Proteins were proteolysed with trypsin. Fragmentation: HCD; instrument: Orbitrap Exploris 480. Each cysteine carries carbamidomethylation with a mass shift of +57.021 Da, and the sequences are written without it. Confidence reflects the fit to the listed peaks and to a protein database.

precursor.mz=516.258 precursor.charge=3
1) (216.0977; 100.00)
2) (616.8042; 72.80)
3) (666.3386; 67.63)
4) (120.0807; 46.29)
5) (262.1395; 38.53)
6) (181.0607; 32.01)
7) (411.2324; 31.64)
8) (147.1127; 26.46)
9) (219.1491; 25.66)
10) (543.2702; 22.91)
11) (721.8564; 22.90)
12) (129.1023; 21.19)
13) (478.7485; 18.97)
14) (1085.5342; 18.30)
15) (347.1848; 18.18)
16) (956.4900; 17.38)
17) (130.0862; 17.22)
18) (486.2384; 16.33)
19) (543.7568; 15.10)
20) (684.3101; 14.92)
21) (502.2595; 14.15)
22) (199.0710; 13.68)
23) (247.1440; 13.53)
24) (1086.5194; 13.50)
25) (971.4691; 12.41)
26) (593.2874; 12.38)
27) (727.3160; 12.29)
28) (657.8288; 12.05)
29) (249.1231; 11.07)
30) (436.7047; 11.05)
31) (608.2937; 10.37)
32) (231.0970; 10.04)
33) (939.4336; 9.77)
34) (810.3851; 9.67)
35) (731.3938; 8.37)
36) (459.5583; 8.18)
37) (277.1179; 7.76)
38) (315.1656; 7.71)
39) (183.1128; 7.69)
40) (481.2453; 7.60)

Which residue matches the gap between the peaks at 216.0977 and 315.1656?
Observed difference: 99.0679. Matching residue: valine (V). Residue mass: 99.0684.

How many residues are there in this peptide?
13 residues long.

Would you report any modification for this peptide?
Negative.

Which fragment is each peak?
{"147.11": "y1", "262.14": "y2", "956.49": "y8", "478.75": "y8++", "1085.53": "y9", "543.27": "y9++", "616.80": "y10++", "666.34": "y11++", "216.10": "b2", "315.17": "b3", "129.10": "y1-H2O", "130.09": "y1-NH3", "608.29": "y10-NH3++", "657.83": "y11-NH3++", "721.86": "y12-NH3++", "199.07": "b2-NH3", "219.15": "VF-CO internal", "247.14": "VF internal", "249.12": "FE-CO internal", "277.12": "FE internal", "120.08": "imm F"}

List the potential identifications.
SQVFESTRHNVDK (near certain)

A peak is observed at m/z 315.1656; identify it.
Identity of m/z 315.1656: b3 - the first 3 residues (SQV), charge 1+.

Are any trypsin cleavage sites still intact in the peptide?
1, namely after R8.

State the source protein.
Ankyrin repeat domain-containing protein 17 isoform X1 (LOC113496677, A0A7E5VUF2), residues 1839 to 1851.

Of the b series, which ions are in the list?
b2 and b3.